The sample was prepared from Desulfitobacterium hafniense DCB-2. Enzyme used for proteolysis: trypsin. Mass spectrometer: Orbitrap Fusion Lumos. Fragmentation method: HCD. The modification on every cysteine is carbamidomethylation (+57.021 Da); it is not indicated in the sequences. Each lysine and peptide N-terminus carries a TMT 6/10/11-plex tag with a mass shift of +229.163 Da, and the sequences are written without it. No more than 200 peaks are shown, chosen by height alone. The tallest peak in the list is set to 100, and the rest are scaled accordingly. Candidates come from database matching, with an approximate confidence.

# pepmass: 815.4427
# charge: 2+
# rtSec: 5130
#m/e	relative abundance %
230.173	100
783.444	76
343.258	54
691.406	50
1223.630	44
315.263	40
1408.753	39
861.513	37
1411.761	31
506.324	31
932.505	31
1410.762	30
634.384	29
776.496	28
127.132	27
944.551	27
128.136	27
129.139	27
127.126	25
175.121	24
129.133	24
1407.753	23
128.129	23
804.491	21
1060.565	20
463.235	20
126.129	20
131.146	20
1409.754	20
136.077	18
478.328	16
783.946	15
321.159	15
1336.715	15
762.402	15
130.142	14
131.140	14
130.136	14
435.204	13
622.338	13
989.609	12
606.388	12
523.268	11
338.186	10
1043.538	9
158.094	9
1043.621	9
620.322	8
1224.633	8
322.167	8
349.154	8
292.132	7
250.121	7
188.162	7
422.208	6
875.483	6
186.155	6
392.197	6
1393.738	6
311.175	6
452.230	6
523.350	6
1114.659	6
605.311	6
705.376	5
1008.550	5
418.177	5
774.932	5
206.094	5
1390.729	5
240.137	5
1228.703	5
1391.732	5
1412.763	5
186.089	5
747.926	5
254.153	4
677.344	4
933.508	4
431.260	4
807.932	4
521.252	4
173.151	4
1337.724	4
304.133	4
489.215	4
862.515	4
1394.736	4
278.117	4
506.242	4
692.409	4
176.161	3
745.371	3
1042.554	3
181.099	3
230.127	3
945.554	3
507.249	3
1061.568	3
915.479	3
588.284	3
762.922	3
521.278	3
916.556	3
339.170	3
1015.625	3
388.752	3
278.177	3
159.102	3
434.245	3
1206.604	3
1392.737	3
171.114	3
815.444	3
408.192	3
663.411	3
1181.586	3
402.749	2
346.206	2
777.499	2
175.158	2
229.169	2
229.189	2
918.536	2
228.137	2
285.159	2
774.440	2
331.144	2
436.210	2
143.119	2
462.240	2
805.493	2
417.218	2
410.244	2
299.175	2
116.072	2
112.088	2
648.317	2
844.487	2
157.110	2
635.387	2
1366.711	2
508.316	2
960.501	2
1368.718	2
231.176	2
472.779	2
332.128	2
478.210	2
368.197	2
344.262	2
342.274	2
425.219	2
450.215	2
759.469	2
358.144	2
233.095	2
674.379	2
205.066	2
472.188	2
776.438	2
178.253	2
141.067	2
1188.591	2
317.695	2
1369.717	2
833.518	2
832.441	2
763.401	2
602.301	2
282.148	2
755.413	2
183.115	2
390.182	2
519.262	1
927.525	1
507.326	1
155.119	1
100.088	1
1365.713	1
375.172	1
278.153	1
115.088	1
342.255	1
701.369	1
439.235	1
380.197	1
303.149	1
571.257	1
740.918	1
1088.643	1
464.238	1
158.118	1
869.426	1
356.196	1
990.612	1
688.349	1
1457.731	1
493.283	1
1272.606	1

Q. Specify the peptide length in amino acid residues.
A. 12 residues.

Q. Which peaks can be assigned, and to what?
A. 175.121 -> y1, 338.186 -> y2, 452.230 -> y3, 523.268 -> y4, 622.338 -> y5, 343.258 -> b1, 506.324 -> b2, 634.384 -> b3, 691.406 -> b4, 804.491 -> b5, 861.513 -> b6, 1008.550 -> b7, 157.110 -> y1-18, 158.094 -> y1-17, 321.159 -> y2-17, 435.204 -> y3-17, 506.242 -> y4-17, 605.311 -> y5-17, 705.376 -> y6-64, 762.402 -> y7-64, 875.483 -> y8-64, 932.505 -> y9-64, 1060.565 -> y10-64, 1223.630 -> y11-64, 674.379 -> b4-17, 844.487 -> b6-17, 944.551 -> b7-64, 1043.621 -> b8-64, 1114.659 -> b9-64, 1228.703 -> b10-64, 315.263 -> a1, 478.328 -> a2, 606.388 -> a3, 663.411 -> a4, 776.496 -> a5, 833.518 -> a6, 783.444 -> precursor-64(2+), 815.444 -> precursor(2+), 228.137 -> internal-GIG, 285.159 -> internal-VAN, 299.175 -> internal-QGI, 349.154 -> internal-YQG, 356.196 -> internal-QGIG, 375.172 -> internal-GIGM[Oxidation], 417.218 -> internal-IGM[Oxidation]V, 462.240 -> internal-YQGI, 112.088 -> immonium R-17, 136.077 -> immonium Y, 230.173 -> whole tag, 126.129 -> reporter, 127.126 -> reporter, 127.132 -> reporter, 128.129 -> reporter, 128.136 -> reporter, 129.133 -> reporter, 129.139 -> reporter, 130.136 -> reporter, 130.142 -> reporter, 131.140 -> reporter, 131.146 -> reporter, 231.176 -> whole tag M+1, 344.262 -> b1 M+1, 436.210 -> y3-17 M+1, 507.326 -> b2 M+1, 635.387 -> b3 M+1, 692.409 -> b4 M+1, 763.401 -> y7-64 M+1, 777.499 -> a5 M+1, 783.946 -> precursor-64(2+) M+1, 805.493 -> b5 M+1, 862.515 -> b6 M+1, 933.508 -> y9-64 M+1, 945.554 -> b7-64 M+1, 1061.568 -> y10-64 M+1, 1224.633 -> y11-64 M+1

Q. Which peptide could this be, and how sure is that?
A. LYQGIGM[Oxidation]VANYR (0.99)

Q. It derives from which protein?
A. Peptidoglycan-binding LysM (Dhaf_2242, B8FSR2), residues 141 to 152.